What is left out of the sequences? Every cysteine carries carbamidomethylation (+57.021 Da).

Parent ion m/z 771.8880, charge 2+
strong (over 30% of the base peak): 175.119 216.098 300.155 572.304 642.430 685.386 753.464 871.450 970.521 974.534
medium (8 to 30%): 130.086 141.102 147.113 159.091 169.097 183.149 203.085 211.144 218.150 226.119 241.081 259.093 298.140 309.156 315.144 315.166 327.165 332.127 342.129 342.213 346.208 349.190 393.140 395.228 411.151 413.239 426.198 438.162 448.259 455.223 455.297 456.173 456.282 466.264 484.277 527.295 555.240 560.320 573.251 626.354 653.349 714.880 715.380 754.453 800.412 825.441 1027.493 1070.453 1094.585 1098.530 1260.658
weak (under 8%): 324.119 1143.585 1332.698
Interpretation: EETNVVADLPEAQK (98%)
Calculated monoisotopic mass: 1541.7573 Da; Error: +2.7 ppm; Matched intensity: 39%; Cleavages seen: 8 of 13; Source protein: Patellin-3 (KK1_022437, A0A151TP77); Organism: Cajanus cajan; Order not shown by the fragments: T3-V5, P10-E11, A12-Q13
What each peak is:
572.30: y5
970.52: y9
871.45: y8
685.39: y6
300.16: int. ADL
555.24: b5-H2O
147.11: y1
426.20: int. PEAQ
800.41: y7
259.09: b2
346.21: y3
315.17: int. TNV
456.17: b4-H2O
573.25: b5
342.13: b3-H2O
241.08: b2-H2O
298.14: int. PEA
130.09: y1-NH3
Probable second peptide in the scan: IPAGTQPNTTLVMAK (2+), giving b2 211.14, y2 218.15, y3 349.19, y4 448.26, y9 974.53, b11 1094.59, y12 1260.66

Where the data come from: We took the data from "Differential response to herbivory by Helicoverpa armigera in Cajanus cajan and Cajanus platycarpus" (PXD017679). This sample is of Cajanus cajan origin. The sample: material: leaf. The digest was prepared with trypsin. Tandem mass spectra were obtained on Q Exactive HF.